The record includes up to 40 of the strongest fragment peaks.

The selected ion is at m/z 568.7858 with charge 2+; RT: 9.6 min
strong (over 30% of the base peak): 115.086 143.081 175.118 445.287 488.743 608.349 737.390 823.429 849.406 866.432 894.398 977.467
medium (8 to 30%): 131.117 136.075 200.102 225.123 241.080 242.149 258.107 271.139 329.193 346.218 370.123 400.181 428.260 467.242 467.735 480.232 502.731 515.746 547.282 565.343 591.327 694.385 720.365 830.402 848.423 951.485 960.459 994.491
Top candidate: AAQEEYVK(carb)R
Probability: 90%
Chemical formula: C48H77N15O17 | Monoisotopic mass: 1135.5622 Da | Mass error: -4.5 ppm | Matched intensity: 69% | Backbone bonds with an ion: 7 of 8 | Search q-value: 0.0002 | Species: Homo sapiens | Precursor neutral mass: 1135.557 Da | Residues the ladder does not order: none
Fragment ions: 115.086 (a2), 136.075 (immonium Y), 143.081 (b2), 175.118 (y1), 200.102 (internal AQ), 258.107 (internal QE), 271.139 (b3), 329.193 (y2-NH3), 346.218 (y2), 400.181 (b4), 428.260 (y3-NH3), 445.287 (y3), 488.743 (y7-H2O++), 591.327 (y4-NH3), 608.349 (y4), 720.365 (y5-NH3), 737.390 (y5), 848.423 (y6-H2O), 849.406 (y6-NH3), 866.432 (y6), 977.467 (y7-NH3), 994.491 (y7)

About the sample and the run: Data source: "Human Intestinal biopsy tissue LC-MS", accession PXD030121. The sample comes from Homo sapiens. Conditions of this sample: material: colon biopsy tissue; clinical group: severe ulcerative colitis; treatment: none (no infliximab history). Digestion enzyme: trypsin. Instrument = Orbitrap Exploris 480; fragmentation = HCD.